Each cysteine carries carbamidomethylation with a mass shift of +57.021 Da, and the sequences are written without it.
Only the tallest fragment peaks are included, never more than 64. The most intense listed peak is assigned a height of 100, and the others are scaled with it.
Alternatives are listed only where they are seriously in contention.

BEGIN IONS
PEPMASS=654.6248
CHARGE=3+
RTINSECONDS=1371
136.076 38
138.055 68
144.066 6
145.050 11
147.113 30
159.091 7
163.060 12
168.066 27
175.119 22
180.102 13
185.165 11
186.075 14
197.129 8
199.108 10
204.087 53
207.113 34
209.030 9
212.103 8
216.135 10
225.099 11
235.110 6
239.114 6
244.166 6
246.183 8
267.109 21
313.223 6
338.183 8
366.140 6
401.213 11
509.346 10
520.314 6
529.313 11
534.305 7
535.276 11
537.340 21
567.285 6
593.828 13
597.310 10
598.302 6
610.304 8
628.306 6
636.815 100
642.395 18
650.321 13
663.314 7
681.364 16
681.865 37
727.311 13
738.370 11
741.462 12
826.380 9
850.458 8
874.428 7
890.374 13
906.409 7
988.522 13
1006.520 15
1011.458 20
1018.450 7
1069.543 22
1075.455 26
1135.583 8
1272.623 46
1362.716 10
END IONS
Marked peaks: y1 +K (147.113), y2 +V (246.183), b2 +HE (267.109), b8-NH3 (906.409), a2 (239.114), HexNAc fragment (138.055), HexNAc fragment (144.066), HexNAc-2H2O (168.066), HexNAc-H2O (186.075), HexNAc (204.087), HexHexNAc (366.140), Y0^2 (535.276), Y1^2 (636.815), Y0 (1069.543), Y1 (1272.623), Imm-W (159.091)
Call: HEGWN(HexNAc2Hex3)VTVK
Probability: 90%
Not ruled out: none in contention
PTMs: an N-glycan of composition HexNAc2Hex3 on N5
Backbone bonds with an ion: 3 of 8
Protein: Ig-like domain-containing protein (M513_06933, A0A085M4S4)
Protein positions: 117-125
Observed mass: 1960.853 Da
Order not shown by the fragments: H1-E2, G3-T7

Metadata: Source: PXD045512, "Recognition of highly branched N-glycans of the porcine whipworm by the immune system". Organism: Trichuris suis. The protease here was trypsin. The data come from Q Exactive.